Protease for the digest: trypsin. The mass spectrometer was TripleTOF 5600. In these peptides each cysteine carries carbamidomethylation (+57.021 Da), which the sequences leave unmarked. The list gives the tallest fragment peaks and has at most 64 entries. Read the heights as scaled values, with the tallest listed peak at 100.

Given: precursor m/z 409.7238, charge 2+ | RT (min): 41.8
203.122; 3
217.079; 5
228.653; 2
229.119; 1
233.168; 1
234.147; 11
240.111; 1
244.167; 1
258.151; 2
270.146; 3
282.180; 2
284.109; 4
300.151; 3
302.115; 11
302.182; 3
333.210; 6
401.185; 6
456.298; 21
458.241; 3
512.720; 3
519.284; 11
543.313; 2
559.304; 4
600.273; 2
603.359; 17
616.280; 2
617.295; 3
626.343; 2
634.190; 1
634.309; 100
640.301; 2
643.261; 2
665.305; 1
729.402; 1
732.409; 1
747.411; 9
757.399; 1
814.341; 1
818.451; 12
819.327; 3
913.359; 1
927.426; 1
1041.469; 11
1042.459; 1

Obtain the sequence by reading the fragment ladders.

Precursor: m/z 409.7238; charge: 2+; neutral mass: 817.433 Da.

Here is the y series, read from the C-terminus and starting from water plus a proton (19.018):
y2 234.147: +215.129 = possibly K + S (order not shown)
y3 333.210: +99.063 = V
y4 519.284: +186.074 = W
y5 634.309: +115.025 = D
y6 747.411: +113.102 = L/I
MH+ - last y ion: 71.03 = A

So far the sequence reads ALDWV[215.129], with masses in place of the unread parts. Any L could be I.

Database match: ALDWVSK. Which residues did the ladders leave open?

215.129: SK, 215.127 by calculation
Its calculated mass is 817.433 Da, and the precursor gives 817.433.

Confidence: 98%
Matched peaks:
mz,ion
234.147,y2+
333.210,y3+
519.284,y4+
634.309,y5+
747.411,y6+
300.151,b3+
617.295,y5-NH3+
729.402,y6-H2O+